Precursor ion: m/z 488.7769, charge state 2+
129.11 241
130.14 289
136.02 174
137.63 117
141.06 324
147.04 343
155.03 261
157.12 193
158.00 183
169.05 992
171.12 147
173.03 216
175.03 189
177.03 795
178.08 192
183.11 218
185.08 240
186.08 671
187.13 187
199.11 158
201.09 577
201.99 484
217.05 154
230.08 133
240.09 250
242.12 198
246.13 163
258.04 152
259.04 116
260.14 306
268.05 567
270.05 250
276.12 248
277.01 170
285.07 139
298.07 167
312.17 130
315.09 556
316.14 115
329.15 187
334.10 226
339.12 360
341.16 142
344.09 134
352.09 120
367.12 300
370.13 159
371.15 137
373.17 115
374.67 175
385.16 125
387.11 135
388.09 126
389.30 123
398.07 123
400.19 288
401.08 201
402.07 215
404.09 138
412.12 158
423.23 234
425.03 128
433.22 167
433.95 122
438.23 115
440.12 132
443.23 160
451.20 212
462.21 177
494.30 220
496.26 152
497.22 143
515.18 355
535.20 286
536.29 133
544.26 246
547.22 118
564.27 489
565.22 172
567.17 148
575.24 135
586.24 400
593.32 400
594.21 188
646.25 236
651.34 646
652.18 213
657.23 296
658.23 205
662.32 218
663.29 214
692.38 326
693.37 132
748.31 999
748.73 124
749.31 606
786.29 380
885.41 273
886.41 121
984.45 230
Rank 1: SNISLFPAK, strong, 90%
PTMs: none
Calculated monoisotopic mass: 975.5389 Da
Precursor error: +0.3 ppm
Bond coverage: 3 of 8
Organism: Trichodesmium erythraeum
Neutral mass: 975.539 Da
Peak labels: y1 (147.04), b3-NH3 or y3-NH3 (298.07), y3 or b3 (315.09), b4 (402.07), y4 (462.21), b5 (515.18), y5 (575.24), y6 or b6 (662.32)

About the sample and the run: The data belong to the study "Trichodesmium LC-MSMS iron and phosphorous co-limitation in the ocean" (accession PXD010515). Species sampled: Trichodesmium erythraeum IMS101. Sample conditions: strain: IMS101. Digested with trypsin. Which instrument? Orbitrap Fusion. Low-resolution MS/MS; allow 0.5 m/z on fragment masses.